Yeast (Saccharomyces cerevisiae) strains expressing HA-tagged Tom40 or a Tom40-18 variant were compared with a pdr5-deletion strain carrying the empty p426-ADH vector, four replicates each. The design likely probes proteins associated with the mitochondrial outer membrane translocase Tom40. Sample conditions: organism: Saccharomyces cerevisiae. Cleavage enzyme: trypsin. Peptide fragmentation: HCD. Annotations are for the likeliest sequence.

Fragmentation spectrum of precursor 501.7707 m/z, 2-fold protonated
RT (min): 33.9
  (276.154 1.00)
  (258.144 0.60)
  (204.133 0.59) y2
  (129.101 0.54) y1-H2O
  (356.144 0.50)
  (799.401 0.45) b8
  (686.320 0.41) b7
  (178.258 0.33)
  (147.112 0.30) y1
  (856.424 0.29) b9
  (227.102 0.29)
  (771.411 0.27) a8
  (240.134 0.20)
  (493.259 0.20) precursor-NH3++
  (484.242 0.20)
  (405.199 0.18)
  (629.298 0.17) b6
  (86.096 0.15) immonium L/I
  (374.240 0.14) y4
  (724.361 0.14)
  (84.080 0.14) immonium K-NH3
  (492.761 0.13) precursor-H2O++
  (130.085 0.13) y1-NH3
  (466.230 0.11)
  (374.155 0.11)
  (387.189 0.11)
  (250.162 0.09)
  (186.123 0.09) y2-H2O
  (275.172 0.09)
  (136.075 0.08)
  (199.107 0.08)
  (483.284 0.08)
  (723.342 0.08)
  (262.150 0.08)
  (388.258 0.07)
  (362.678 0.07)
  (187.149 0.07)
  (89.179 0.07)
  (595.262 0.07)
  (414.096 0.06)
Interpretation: RASANEGLGK 0.80